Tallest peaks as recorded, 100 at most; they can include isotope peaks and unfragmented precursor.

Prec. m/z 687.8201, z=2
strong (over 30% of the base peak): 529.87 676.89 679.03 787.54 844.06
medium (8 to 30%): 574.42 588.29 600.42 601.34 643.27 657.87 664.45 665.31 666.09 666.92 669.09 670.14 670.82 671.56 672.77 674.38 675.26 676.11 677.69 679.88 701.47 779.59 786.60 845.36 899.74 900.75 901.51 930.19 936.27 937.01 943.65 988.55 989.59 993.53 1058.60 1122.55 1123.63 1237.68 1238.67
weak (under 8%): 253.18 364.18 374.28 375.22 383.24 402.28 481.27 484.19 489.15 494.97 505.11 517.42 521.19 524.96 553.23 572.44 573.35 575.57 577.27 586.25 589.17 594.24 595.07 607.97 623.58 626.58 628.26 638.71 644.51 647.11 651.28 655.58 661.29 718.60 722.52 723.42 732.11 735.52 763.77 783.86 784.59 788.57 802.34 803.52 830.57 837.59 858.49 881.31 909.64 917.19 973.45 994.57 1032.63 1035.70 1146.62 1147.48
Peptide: HDEYEIADNLR [0.99]
Mods: none
Elemental formula: C58H87N17O22
Precursor error: +3.3 ppm
Cleavages seen: 7 of 10
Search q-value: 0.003
Measured neutral mass: 1373.626 Da
Residues whose order the peaks leave open: Y4-E5, N9-R11
Explained peaks:
b2: 253.18
b3-H2O: 364.18
y3: 402.28
y4: 517.42
y5: 588.29
y5 13C: 589.17
b5: 674.38
b5 13C: 675.26
precursor-H2O(2+): 679.03
y6: 701.47
b6: 787.54
b6 13C: 788.57
b7: 858.49
b8: 973.45
y8: 993.53
y8 13C: 994.57
y9: 1122.55
y9 13C: 1123.63
y10: 1237.68
y10 13C: 1238.67

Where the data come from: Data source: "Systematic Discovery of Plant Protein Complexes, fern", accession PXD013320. The sample was sourced from Ceratopteris richardii. Recorded for this sample: run type: fraction series; material: frond extract; extract: native extract, size exclusion chromatography. Protease: trypsin. Recorded on Orbitrap Fusion. Fragment m/z values are accurate only to about 0.5.